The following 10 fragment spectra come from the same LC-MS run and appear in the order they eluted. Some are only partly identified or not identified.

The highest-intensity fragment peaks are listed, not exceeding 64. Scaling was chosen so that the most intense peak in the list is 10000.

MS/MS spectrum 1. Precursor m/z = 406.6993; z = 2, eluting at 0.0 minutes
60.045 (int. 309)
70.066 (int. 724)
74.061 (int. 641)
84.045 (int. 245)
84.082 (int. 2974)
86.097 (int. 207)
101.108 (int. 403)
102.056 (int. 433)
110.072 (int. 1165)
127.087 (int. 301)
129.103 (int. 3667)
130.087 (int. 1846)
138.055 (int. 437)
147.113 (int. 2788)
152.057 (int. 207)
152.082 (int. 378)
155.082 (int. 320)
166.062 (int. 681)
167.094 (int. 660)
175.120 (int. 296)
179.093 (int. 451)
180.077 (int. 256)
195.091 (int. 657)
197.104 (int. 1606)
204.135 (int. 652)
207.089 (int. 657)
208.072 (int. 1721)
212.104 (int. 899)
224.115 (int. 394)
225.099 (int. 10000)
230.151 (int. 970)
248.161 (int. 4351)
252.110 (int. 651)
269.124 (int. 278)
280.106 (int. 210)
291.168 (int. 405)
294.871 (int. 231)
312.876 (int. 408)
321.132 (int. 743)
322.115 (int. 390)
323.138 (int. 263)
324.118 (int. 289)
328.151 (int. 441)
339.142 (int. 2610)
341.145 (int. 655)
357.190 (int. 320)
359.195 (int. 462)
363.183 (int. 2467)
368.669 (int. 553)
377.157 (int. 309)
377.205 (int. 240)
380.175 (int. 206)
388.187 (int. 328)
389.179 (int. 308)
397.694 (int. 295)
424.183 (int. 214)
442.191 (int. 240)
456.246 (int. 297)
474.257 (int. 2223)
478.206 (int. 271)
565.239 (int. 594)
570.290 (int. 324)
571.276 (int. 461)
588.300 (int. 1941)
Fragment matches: y1 = 147.113, y2 = 248.161, y3 = 377.205, y4 = 474.257, y5 = 588.300, y6(2+) = 363.183, b2 = 225.099, b3 = 339.142, b5 = 565.239, y1-H2O = 129.103, y1-NH3 = 130.087, y2-H2O = 230.151, y3-H2O = 359.195, y4-H2O = 456.246, y5-H2O = 570.290, y5-NH3 = 571.276, b2-H2O = 207.089, b3-H2O = 321.132, b3-NH3 = 322.115, a1 = 60.045, a2 = 197.104, precursor-H2O(2+) = 397.694, int(NP) = 212.104, int(HN-CO) = 224.115, int(HN) = 252.110, int(NPE-H2O) = 323.138, int(PET) = 328.151, int(NPE) = 341.145, int(NPET) = 442.191, int(HNPE) = 478.206, imm P = 70.066, imm T = 74.061, imm E-H2O = 84.045, imm K-NH3 = 84.082, imm K = 101.108, imm E = 102.056, imm H = 110.072
Leading candidate: SHNPETK
Posterior probability: 99%
Alternative assignments: nothing close
PTMs: none
Matched intensity: 81%
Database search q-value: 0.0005
Protein's organism: Homo sapiens

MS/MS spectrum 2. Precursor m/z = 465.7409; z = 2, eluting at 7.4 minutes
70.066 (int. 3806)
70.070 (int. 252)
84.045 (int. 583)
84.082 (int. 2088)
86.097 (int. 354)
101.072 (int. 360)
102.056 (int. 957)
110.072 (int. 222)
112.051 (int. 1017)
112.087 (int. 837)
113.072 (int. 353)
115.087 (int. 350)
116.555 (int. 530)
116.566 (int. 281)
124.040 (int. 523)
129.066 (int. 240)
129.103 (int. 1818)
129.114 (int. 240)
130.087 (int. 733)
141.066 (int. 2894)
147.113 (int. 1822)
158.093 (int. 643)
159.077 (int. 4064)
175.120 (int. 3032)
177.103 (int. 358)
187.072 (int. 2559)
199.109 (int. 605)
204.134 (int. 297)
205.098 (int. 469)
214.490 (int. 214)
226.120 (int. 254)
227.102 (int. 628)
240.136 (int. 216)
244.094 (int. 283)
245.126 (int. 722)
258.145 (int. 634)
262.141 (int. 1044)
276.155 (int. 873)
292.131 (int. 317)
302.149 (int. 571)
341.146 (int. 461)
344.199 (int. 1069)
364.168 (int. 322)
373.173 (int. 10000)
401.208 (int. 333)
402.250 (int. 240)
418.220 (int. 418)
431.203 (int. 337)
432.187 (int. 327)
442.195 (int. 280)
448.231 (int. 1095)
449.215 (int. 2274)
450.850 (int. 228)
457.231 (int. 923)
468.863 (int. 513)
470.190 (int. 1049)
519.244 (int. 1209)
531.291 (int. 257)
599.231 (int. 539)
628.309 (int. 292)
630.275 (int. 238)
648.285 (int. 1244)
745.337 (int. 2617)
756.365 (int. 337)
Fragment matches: y1 = 175.120, y3 = 402.250, y4 = 531.291, y5(2+) = 344.199, b2 = 129.066, b3 = 244.094, b6 = 628.309, b7 = 756.365, y1-NH3 = 158.093, a2 = 101.072, precursor-NH3(2+) = 457.231, imm E-H2O = 84.045, imm E = 102.056, imm R-NH3 = 112.087, imm R = 129.114
Leading candidate: GADREVQR
Posterior probability: 50%
Alternative assignments: AGDREVQR - 25%

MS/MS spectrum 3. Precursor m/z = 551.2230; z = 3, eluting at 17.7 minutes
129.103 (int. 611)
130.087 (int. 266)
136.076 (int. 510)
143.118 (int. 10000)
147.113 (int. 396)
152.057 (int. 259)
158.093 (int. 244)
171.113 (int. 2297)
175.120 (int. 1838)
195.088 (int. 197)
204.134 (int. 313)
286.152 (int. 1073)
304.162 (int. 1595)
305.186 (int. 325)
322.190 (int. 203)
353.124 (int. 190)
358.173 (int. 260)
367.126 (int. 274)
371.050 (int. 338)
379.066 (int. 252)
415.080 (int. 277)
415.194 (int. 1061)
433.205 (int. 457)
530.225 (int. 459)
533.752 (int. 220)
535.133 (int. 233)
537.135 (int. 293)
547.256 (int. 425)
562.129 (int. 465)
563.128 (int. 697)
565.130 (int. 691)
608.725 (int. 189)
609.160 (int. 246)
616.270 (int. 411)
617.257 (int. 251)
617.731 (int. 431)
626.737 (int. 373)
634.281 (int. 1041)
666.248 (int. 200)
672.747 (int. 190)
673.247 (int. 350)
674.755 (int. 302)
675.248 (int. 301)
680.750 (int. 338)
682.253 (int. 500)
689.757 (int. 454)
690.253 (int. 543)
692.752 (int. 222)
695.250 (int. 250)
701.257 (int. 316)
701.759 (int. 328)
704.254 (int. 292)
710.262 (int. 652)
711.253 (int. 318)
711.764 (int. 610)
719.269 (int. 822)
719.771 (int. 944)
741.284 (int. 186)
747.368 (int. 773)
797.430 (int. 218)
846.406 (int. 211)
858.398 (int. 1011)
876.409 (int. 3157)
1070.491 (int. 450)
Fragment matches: y1 = 175.120, y2 = 304.162, y3 = 433.205, y5 = 634.281, y6 = 747.368, y7 = 876.409, y9 = 1070.491, y12(2+) = 741.284, b2 = 171.113, b12(2+) = 674.755, y1-NH3 = 158.093, y2-H2O = 286.152, y3-H2O = 415.194, y4-NH3 = 530.225, y5-H2O = 616.270, y5-NH3 = 617.257, y7-H2O = 858.398, b12-NH3(2+) = 666.248, a2 = 143.118, int(GH) = 195.088
Leading candidate: AVTEQGHELSNEER + an iron(III) ion in place of three protons (+52.911 Da) (site open)
Posterior probability: 90%
Alternative assignments: nothing close
Protein's organism: Homo sapiens

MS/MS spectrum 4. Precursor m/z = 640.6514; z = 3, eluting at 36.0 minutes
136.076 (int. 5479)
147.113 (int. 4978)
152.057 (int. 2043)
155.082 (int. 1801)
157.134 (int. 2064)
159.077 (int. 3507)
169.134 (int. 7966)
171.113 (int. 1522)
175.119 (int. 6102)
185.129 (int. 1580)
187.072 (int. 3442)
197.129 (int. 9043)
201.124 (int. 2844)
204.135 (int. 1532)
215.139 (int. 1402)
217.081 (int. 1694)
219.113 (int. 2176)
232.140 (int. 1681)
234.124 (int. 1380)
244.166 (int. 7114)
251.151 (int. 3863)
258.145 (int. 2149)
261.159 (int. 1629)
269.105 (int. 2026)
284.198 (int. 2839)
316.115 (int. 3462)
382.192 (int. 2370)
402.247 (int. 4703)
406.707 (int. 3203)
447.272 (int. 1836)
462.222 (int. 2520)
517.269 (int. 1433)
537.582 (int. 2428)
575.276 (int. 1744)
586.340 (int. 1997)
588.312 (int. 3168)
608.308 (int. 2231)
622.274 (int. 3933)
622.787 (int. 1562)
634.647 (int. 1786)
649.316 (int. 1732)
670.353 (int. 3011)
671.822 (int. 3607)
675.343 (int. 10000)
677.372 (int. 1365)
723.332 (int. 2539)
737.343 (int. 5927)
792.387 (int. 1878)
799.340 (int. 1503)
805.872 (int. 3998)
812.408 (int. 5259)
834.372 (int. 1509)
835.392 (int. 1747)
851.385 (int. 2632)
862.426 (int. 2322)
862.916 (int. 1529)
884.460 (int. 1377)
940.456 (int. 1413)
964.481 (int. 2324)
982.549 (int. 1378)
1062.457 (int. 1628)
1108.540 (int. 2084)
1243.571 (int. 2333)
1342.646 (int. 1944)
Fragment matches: y1 = 175.119, y3 = 402.247, y4 = 517.269, y5 = 588.312, y6 = 675.343, y7 = 812.408, y7(2+) = 406.707, y8 = 940.456, y11 = 1243.571, y12 = 1342.646, y12(2+) = 671.822, y13(2+) = 737.343, y14(2+) = 805.872, y14(3+) = 537.582, y15(3+) = 575.276, b2 = 197.129, b4 = 447.272, b10 = 1108.540, y8-NH3(2+) = 462.222, a2 = 169.134, precursor-H2O(3+) = 634.647, int(SA) = 159.077, int(AD) = 187.072, int(SE) = 217.081, int(LH) = 251.151, int(HM) = 269.105, int(LHM) = 382.192
Leading candidate: PVLHMVSSEQHSADLNR
Posterior probability: 99%
Alternative assignments: nothing close
PTMs: none
Matched intensity: 54%
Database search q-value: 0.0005
Protein's organism: Homo sapiens

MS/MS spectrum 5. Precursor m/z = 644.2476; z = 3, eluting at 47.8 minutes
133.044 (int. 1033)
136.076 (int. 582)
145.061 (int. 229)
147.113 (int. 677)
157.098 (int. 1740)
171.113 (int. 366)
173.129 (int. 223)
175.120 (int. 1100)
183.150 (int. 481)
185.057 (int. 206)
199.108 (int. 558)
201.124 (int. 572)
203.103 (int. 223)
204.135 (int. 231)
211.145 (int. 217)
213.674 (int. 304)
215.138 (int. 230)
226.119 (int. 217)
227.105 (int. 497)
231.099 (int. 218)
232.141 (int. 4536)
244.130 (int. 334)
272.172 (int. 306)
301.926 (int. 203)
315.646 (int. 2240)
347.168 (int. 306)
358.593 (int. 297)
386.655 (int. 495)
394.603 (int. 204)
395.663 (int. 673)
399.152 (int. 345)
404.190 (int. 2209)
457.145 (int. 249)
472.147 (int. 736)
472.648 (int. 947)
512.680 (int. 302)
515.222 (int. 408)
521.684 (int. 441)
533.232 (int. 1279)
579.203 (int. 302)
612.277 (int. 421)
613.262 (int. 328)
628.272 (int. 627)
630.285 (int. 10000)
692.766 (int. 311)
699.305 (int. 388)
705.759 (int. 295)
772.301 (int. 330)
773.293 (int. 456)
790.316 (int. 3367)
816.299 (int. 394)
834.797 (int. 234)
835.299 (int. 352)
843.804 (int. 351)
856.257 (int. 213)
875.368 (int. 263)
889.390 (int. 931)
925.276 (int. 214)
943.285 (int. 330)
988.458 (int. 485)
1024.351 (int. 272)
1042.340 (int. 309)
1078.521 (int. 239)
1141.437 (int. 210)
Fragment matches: y1 = 175.120, y2 = 232.141, y3 = 347.168, y4 = 404.190, y5 = 533.232, y6 = 630.285, y6(2+) = 315.646, y7 = 790.316, y7(2+) = 395.663, y8 = 889.390, y9 = 988.458, b2 = 157.098, b3 = 244.130, b9 = 943.285, b10 = 1042.340, y5-H2O = 515.222, y6-H2O = 612.277, y6-NH3 = 613.262, y7-H2O = 772.301, y7-NH3 = 773.293, y7-H2O(2+) = 386.655, y15-H2O(2+) = 835.299, b3-H2O = 226.119, b9-H2O = 925.276, int(SG) = 145.061, int(PE-CO) = 199.108, int(PE) = 227.105, int(PEGD) = 399.152, imm C(cam) = 133.044
Leading candidate: GVSGSC(cam)NIDVVC(cam)PEGDGR and an iron(III) ion in place of three protons (+52.911 Da), position not fixed by the fragments
Posterior probability: 90%
Alternative assignments: nothing close
Protein's organism: Achromobacter lyticus

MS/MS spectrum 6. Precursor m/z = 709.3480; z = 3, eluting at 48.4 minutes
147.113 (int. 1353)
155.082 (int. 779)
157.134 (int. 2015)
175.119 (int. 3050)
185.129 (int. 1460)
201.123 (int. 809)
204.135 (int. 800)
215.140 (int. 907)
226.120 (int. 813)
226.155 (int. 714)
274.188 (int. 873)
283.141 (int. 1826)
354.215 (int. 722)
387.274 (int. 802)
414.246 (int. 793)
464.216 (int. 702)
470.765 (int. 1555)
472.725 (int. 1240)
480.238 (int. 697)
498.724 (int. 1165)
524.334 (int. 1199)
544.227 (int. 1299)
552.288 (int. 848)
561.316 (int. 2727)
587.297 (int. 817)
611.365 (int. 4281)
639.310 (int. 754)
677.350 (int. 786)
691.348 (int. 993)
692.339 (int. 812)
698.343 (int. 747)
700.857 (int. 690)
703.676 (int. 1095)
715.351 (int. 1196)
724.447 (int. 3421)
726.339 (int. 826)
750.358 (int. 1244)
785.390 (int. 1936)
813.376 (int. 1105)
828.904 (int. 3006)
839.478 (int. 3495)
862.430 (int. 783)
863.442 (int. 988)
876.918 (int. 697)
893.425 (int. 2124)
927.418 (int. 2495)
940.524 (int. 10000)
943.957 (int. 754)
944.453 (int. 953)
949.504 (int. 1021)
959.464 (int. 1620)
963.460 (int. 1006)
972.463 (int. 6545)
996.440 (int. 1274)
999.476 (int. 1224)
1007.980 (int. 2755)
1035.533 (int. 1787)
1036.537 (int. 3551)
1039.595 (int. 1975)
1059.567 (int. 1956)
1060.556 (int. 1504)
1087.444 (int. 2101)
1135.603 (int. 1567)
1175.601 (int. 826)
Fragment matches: y1 = 175.119, y2 = 274.188, y3 = 387.274, y4 = 524.334, y5 = 611.365, y6 = 724.447, y7 = 839.478, y8 = 940.524, y8(2+) = 470.765, y9 = 1039.595, y12(2+) = 700.857, y19(2+) = 999.476, b2 = 226.155, b6 = 552.288, b7 = 639.310, b8 = 726.339, b9 = 813.376, b10 = 927.418, b10(2+) = 464.216, b11 = 1087.444, b11(2+) = 544.227, y6-NH3(2+) = 354.215, y12-NH3(2+) = 692.339, precursor-NH3(3+) = 703.676, int(VT) = 201.123
Leading candidate: KPTD(-h2o)GASSSNC(cam)VTDISHLVR
Posterior probability: 55%
Alternative assignments: KPT(-h2o)DGASSSNC(cam)VTDISHLVR - 25%

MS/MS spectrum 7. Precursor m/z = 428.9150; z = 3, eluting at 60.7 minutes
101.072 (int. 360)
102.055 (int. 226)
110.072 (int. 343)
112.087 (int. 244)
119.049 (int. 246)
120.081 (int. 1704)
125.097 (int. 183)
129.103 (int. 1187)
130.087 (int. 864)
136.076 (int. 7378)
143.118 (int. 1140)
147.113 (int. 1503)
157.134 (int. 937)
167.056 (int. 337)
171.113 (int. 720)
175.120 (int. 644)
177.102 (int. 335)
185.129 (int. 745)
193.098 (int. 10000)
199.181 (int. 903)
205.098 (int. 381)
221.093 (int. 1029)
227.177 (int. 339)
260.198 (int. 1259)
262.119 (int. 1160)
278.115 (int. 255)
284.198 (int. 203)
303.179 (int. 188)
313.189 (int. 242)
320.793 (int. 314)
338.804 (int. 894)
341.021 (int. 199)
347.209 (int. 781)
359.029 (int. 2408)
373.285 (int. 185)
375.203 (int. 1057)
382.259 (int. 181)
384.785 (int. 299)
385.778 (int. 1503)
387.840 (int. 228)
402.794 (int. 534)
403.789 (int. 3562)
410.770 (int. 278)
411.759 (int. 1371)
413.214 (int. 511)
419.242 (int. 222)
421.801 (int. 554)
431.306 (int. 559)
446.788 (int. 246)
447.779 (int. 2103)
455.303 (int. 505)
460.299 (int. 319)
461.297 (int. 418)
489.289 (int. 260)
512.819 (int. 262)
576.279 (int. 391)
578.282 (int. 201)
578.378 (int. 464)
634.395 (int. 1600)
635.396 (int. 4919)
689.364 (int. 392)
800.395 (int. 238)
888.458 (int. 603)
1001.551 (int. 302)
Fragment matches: y1 = 147.113, y3 = 413.214, y4 = 576.279, y5 = 689.364, y7 = 888.458, y8 = 1001.551, b2 = 171.113, b3 = 284.198, y1-H2O = 129.103, y1-NH3 = 130.087, y6-NH3 = 800.395, a2 = 143.118, int(LAQ) = 313.189, imm Q = 101.072, imm E = 102.055, imm H = 110.072, imm Y = 136.076
Leading candidate: VAILAQLYHEK
Posterior probability: 95%
Alternative assignments: nothing close
PTMs: none
Matched intensity: 26%
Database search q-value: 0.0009
Protein's organism: Homo sapiens

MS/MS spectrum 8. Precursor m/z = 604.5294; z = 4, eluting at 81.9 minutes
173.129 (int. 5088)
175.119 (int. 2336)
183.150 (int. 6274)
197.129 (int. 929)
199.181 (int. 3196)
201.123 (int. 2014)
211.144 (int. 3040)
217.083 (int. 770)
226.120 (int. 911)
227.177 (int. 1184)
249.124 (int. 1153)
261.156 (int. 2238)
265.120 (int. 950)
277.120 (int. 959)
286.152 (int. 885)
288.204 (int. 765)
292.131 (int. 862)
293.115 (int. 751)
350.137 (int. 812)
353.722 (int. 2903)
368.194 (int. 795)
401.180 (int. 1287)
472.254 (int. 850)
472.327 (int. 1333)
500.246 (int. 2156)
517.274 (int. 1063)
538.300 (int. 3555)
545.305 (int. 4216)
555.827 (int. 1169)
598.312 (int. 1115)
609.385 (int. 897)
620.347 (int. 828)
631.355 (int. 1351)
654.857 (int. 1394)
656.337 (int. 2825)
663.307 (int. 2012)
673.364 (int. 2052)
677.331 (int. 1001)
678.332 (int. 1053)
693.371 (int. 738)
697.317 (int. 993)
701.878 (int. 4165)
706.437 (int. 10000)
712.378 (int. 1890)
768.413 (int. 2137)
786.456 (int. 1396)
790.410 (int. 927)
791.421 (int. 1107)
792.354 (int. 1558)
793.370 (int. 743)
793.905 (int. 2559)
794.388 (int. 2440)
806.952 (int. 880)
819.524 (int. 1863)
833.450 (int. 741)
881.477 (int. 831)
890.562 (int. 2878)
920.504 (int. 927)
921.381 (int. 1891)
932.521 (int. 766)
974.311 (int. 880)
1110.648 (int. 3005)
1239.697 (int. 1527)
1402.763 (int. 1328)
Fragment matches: y2 = 261.156, y5 = 545.305, y6 = 673.364, y7 = 786.456, b2 = 286.152, b3 = 401.180, b4 = 500.246, b5 = 663.307, b6 = 792.354, b7 = 974.311, y6-NH3 = 656.337, a4 = 472.254
Leading candidate: ERDVYEELLTQAEIQGNINK, carrying an iron(III) ion in place of three protons (+52.911 Da) at an undetermined site
Posterior probability: 90%
Alternative assignments: nothing close
Protein's organism: Homo sapiens

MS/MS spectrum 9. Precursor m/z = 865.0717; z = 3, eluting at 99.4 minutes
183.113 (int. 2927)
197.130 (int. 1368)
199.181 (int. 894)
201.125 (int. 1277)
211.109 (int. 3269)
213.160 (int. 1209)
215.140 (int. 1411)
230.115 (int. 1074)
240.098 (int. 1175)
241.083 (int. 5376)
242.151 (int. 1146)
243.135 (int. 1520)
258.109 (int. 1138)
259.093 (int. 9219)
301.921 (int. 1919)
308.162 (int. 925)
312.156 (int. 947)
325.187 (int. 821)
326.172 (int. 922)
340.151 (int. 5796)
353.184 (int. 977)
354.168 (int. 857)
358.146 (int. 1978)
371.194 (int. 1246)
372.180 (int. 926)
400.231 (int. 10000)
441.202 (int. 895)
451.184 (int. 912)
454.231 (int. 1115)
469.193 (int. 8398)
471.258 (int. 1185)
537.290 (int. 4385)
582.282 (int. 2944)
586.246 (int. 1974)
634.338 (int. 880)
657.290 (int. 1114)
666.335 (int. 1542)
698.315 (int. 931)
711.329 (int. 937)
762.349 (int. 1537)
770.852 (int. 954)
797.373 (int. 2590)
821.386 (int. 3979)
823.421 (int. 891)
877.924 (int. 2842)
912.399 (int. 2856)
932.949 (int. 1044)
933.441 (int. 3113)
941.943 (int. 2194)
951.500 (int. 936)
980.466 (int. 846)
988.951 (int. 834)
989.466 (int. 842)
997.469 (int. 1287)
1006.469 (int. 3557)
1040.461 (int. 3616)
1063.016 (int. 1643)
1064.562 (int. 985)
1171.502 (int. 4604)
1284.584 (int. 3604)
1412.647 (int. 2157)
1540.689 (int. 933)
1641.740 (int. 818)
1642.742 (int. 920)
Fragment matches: y3 = 400.231, y4 = 537.290, y5 = 666.335, y6 = 797.373, y7 = 912.399, y8 = 1040.461, y9 = 1171.502, y9(2+) = 586.246, y10 = 1284.584, y11 = 1412.647, y12 = 1540.689, y12(2+) = 770.852, y13 = 1641.740, y13(2+) = 821.386, y14(2+) = 877.924, y15(2+) = 941.943, y16(2+) = 1006.469, y17(2+) = 1063.016, b4 = 469.193, b5 = 582.282, b6 = 711.329, y11-NH3(2+) = 698.315, y12-NH3(2+) = 762.349, y15-H2O(2+) = 932.949, y15-NH3(2+) = 933.441, y16-H2O(2+) = 997.469, b2-H2O = 211.109, b3-H2O = 340.151, b4-H2O = 451.184, a2 = 201.125, int(LT-H2O) = 197.130, int(LT) = 215.140, int(TQ) = 230.115, int(EQ-H2O) = 240.098, int(EE(-h2o)) = 241.083, int(QL) = 242.151, int(LE) = 243.135, int(EQ) = 258.109, int(LEQ-H2O) = 353.184, int(EE(-h2o)L) = 354.168, int(LEQ) = 371.194, int(QLTQ) = 471.258, y13 iso1 = 1642.742
Leading candidate: EVEE(-h2o)LEQLTQQLMQDMEHPQR
Posterior probability: 40%
Alternative assignments: EVE(-h2o)ELEQLTQQLMQDMEHPQR - 25%; E(-h2o)VEELEQLTQQLMQDMEHPQR - 25%
Protein's organism: Homo sapiens

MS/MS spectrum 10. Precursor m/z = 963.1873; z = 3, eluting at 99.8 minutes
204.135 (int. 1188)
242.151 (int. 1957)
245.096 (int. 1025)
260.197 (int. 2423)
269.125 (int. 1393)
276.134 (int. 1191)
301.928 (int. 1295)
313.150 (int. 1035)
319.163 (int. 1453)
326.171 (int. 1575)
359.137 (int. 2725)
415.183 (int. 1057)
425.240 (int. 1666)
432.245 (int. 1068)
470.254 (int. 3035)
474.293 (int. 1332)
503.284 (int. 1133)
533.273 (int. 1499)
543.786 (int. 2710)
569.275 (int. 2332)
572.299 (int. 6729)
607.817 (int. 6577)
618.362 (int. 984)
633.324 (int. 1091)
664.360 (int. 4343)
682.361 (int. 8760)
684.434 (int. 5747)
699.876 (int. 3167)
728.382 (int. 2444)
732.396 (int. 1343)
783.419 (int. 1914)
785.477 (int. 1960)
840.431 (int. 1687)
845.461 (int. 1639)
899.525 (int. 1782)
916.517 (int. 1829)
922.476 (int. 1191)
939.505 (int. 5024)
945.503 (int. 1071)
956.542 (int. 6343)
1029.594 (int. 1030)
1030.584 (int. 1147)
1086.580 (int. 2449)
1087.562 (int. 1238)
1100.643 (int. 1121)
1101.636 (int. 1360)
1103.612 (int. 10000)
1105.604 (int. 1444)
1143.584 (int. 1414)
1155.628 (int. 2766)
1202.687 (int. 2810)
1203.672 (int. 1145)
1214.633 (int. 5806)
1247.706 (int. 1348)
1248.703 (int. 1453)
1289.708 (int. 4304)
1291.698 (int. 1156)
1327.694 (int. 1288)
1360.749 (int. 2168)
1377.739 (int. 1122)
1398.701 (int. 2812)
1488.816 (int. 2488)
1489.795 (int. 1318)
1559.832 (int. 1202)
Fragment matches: y2 = 260.197, y4 = 474.293, y6 = 684.434, y7 = 785.477, y8 = 899.525, y9 = 956.542, y10 = 1103.612, y11 = 1202.687, y12 = 1289.708, y13 = 1360.749, y15 = 1488.816, y16 = 1559.832, b2 = 245.096, b3 = 359.137, b5 = 569.275, b6 = 682.361, b7 = 783.419, b8 = 840.431, b9 = 939.505, b10 = 1086.580, b11 = 1143.584, b12 = 1214.633, b13 = 1327.694, y9-NH3(2+) = 470.254, y10-NH3(2+) = 543.786, b6-CH4SO = 618.362, b6-H2O = 664.360, b9-NH3 = 922.476, int(GAI) = 242.151, int(FGA) = 276.134, int(NTP) = 313.150, int(PLD) = 326.171, int(PLDV) = 425.240
Leading candidate: PM(ox)NPLITGVFGAIAGAASVFGNTPLDVIK isolated at M+1
Posterior probability: 90%
Alternative assignments: nothing close
PTMs: oxidation on M2
Matched intensity: 63%

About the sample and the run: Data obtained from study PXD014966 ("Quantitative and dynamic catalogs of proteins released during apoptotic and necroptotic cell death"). Species sampled: Homo sapiens. Recorded for this sample: treatment: vehicle (DMSO); time: 7 h; method: label-free. The proteins were cleaved with trypsin. Ion dissociation was performed by HCD.